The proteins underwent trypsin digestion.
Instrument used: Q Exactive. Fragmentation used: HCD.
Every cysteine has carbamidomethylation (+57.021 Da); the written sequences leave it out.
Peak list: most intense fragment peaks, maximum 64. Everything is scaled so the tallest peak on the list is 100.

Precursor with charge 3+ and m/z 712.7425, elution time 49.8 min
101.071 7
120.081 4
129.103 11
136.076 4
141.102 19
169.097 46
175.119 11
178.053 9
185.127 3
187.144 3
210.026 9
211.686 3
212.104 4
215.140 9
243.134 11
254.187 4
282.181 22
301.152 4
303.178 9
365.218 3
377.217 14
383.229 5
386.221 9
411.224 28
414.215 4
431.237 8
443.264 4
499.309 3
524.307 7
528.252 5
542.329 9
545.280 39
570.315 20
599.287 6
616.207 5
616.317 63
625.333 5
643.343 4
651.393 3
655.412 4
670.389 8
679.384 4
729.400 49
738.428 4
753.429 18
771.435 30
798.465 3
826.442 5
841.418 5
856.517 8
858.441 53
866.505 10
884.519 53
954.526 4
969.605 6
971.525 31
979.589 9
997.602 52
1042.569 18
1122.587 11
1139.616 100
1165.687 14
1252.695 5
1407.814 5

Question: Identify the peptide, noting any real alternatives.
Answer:
* KISNVQTIIPALELANQQR (confidence 99%)

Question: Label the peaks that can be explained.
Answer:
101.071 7 immonium Q
120.081 4 ?
129.103 11 ?
136.076 4 ?
141.102 19 int. PA-28
169.097 46 int. PA
175.119 11 y1
178.053 9 ?
185.127 3 int. AL
187.144 3 int. TI-28
210.026 9 ?
211.686 3 ?
212.104 4 ?
215.140 9 int. TI
243.134 11 int. LE
254.187 4 ?
282.181 22 int. IPA
301.152 4 int. SNV
303.178 9 y2
365.218 3 ?
377.217 14 b7-18(2+)
383.229 5 ?
386.221 9 b7(2+)
411.224 28 int. PALE
414.215 4 ?
431.237 8 y3
443.264 4 b4
499.309 3 b9(2+)
524.307 7 int. PALEL
528.252 5 y4-17
542.329 9 b5
545.280 39 y4
570.315 20 y10(2+)
599.287 6 y5-17
616.207 5 ?
616.317 63 y5
625.333 5 ?
643.343 4 ?
651.393 3 ?
655.412 4 ?
670.389 8 b6
679.384 4 ?
729.400 49 y6
738.428 4 ?
753.429 18 b7-18
771.435 30 b7
798.465 3 ?
826.442 5 ?
841.418 5 y7-17
856.517 8 ?
858.441 53 y7
866.505 10 b8-18
884.519 53 b8
954.526 4 ?
969.605 6 a9
971.525 31 y8
979.589 9 b9-18
997.602 52 b9
1042.569 18 y9
1122.587 11 y10-17
1139.616 100 y10
1165.687 14 b11
1252.695 5 y11
1407.814 5 b13

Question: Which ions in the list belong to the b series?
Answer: b4, b5, b6, b7, b8, b9, b11 and b13.